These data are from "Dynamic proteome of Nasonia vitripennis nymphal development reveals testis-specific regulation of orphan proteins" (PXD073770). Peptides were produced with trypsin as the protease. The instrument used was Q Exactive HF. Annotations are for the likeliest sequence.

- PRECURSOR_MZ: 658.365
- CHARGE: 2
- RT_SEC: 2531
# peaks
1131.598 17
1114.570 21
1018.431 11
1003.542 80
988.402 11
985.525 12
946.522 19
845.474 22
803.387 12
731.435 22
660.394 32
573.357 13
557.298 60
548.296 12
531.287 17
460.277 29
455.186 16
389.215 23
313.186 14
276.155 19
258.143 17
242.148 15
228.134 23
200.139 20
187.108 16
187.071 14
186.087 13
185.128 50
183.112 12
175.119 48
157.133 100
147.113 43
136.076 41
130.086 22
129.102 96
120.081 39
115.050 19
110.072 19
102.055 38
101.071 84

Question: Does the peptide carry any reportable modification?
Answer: No, there is none to report.

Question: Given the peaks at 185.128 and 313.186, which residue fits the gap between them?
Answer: The difference is 128.058, which corresponds to glutamine (Q), residue mass 128.059.

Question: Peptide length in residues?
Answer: It contains 13 residues.

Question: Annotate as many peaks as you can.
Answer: 147.113 = y1; 276.155 = y2; 460.277 = y4; 573.357 = y5; 660.394 = y6; 731.435 = y7; 845.474 = y8; 946.522 = y9; 1003.542 = y10; 1131.598 = y11; 185.128 = b2; 313.186 = b3; 129.102 = y1-18; 130.086 = y1-17; 258.143 = y2-18; 985.525 = y10-18; 1114.570 = y11-17; 557.298 = y11-18^2+; 157.133 = a2; 186.087 = internal-QG; 242.148 = internal-LQ; 101.071 = immonium Q; 102.055 = immonium E

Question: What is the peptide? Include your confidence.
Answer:
- ALQGTNASLALEK	99%